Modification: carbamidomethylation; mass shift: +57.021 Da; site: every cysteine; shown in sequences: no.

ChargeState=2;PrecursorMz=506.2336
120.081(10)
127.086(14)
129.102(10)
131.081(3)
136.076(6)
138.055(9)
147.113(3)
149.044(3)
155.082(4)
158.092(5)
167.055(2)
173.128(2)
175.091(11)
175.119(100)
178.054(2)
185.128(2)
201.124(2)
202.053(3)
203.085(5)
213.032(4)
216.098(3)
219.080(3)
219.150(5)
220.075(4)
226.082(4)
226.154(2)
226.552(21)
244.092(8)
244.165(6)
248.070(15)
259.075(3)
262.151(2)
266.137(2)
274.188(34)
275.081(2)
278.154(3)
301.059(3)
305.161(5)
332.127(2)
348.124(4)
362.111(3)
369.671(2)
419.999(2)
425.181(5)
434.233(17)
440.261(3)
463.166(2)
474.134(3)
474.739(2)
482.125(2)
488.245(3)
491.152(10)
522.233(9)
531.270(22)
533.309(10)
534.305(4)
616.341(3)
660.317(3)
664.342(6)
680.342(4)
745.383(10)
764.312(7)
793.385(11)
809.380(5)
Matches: {"AM(ox)EMVSTAR": "low", "AMEM(ox)VSTAR": "low"}
Same sequence; the site is what is uncertain.
Taxon: Fervidobacterium changbaicum
Peak identities (first sequence):
b2-CH4SO	155.082
y1-NH3	158.092
y1	175.119
b2	219.080
b3	348.124
y4	434.233
y5	533.309
y6	664.342
y7	793.385

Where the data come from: In terms of species, the sample is from Fervidobacterium changbaicum. Digestion was done with trypsin. Note that the instrument was Orbitrap Exploris 480.